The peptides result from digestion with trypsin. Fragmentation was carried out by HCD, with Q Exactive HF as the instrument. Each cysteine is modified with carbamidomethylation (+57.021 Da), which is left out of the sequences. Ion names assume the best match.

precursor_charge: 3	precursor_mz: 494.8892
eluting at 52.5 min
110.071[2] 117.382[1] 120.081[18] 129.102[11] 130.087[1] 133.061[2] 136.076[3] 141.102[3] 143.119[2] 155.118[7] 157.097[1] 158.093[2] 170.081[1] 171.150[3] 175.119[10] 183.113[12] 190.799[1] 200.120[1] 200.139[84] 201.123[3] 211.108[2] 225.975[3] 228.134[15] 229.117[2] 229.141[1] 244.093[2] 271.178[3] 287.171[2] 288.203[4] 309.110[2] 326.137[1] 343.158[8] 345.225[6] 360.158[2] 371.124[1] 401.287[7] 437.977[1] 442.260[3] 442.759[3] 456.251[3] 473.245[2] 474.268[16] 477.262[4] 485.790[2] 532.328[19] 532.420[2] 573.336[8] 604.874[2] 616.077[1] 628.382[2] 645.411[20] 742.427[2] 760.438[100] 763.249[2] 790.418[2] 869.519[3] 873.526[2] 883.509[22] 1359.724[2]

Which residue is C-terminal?
That is arginine (R).

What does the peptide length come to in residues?
Residues: 13.

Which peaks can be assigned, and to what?
175.119 (y1 +R), 288.203 (y2 +L), 345.225 (y3 +G), 474.268 (y4 +E), 573.336 (y5 +V), 287.171 (y5^2+), 244.093 (b2 +DQ), 763.249 (b7), 158.093 (y1-17), 271.178 (y2-17), 371.124 (b4-17), 120.081 (imm(F))

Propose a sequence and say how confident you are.
DQGSMEDFVEGLR (secure)
Likely co-fragmented peptide: NIDIMIIR/2 at m/z 494.29, with 228.134 (b2), 343.158 (b3), 401.287 (y3), 532.328 (y4), 645.411 (y5), 760.438 (y6), 873.526 (y7)